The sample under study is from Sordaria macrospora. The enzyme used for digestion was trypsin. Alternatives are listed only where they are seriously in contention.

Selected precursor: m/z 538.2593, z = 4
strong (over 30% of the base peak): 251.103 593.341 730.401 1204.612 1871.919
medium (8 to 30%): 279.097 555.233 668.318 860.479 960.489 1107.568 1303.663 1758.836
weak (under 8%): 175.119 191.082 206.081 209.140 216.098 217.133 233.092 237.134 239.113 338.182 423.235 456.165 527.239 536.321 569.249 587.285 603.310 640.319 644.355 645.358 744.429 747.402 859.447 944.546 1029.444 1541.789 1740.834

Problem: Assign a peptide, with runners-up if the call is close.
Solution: {"DYLGC(+57.02)THVPFTEHGIFTR": 0.99}

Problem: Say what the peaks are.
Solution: 251.10 -> a2 | 1204.61 -> y10 | 593.34 -> y5 | 730.40 -> y6 | 1871.92 -> y16 | 1758.84 -> y15 | 279.10 -> b2 | 960.49 -> y8 | 1107.57 -> y9 | 239.11 -> internal TH | 423.24 -> y3 | 237.13 -> internal HV | 209.14 -> internal HV-CO | 338.18 -> internal THV | 456.17 -> internal GC(+57.02)TH | 1541.79 -> y13 | 859.45 -> y7 | 536.32 -> y4 | 175.12 -> y1 | 1740.83 -> y15-H2O

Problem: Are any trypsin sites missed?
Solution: None present.

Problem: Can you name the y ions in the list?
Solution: y1, y3, y4, y5, y6, y7, y8, y9, y10, y13, y15 and y16.

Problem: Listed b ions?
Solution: b2.

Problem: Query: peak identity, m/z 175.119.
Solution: It is y1 at m/z 175.119: the last residue (R), charge 1+.